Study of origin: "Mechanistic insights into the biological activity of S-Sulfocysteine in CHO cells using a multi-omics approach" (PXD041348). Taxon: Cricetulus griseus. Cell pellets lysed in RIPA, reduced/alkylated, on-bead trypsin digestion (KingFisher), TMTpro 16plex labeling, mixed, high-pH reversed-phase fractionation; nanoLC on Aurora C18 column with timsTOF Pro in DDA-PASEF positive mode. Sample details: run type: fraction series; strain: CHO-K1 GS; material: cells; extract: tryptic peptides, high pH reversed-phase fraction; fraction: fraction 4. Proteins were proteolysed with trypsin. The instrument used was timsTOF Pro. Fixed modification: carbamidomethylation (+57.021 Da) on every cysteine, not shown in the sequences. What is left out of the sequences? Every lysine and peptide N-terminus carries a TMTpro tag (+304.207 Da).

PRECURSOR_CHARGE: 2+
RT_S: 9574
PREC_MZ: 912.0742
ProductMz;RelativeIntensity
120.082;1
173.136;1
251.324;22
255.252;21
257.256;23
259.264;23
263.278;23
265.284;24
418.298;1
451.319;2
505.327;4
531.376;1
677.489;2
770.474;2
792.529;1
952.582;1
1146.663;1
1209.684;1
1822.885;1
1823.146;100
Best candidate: LLSGGSVLDIIK, very likely, 90%
Calculated monoisotopic mass: 1822.1425 Da; Explained intensity: 43%; Backbone bonds with an ion: 5 of 11; Measured neutral mass: 1822.134 Da; Residues whose order the peaks leave open: S3-L8
Fragment assignments: 1823.15: precursor, 451.32: y1, 677.49: y3, 418.30: b1, 792.53: y4, 1146.66: b9, 531.38: b2